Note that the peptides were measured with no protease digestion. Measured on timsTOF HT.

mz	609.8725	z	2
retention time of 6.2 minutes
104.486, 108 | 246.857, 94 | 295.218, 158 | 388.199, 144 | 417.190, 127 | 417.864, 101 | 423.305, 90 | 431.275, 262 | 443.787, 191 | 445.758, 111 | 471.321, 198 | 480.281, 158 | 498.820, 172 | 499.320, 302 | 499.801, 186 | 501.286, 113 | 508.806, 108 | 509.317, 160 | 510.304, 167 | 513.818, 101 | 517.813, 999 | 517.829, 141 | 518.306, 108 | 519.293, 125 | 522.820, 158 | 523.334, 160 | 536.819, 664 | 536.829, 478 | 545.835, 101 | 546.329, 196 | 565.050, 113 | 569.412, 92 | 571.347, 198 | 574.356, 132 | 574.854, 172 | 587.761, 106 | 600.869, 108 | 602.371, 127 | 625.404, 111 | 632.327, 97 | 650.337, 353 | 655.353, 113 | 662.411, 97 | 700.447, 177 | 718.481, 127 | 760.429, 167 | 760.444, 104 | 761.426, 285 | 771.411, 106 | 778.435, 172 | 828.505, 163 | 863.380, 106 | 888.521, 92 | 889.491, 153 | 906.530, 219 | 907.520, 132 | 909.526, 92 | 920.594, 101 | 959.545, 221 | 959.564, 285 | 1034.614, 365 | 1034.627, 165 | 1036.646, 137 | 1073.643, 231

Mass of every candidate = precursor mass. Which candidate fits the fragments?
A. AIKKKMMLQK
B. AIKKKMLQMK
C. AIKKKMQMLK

Answer: C (AIKKKMQMLK).

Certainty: confident
Peak identities:
295.218 b3-H2O
388.199 internal KMQ
423.305 b4-H2O
480.281 b8++
501.286 y4-H2O
517.813 y8++
519.293 y4
536.819 b9++
569.412 b5
574.356 y9++
574.854 y9++ 13C
600.869 parent-H2O++
650.337 y5
700.447 b6
778.435 y6
828.505 b7
889.491 y7-NH3
906.530 y7
959.545 b8
1034.627 y8